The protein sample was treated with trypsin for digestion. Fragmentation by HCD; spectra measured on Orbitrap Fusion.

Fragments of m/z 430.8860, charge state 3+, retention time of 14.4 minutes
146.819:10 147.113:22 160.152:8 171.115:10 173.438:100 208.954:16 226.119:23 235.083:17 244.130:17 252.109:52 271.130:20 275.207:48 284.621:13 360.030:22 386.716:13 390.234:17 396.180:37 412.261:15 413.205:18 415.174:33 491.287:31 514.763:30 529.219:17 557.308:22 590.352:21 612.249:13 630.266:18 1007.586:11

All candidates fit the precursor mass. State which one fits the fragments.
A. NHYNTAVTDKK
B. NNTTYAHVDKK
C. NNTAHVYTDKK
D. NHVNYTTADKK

Candidate A: NHYNTAVTDKK. Matched fragment ions of the b and y series: 9 for A, 3 for B, 4 for C and 4 for D.

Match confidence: 99%
Assigned peaks:
y_1: 147.113
AV internal: 171.115
b_2-NH3: 235.083
DK internal: 244.130
b_2: 252.109
y_2: 275.207
y_3: 390.234
b_3: 415.174
y_4: 491.287
b_4: 529.219
y_5: 590.352
b_5-H2O: 612.249
b_5: 630.266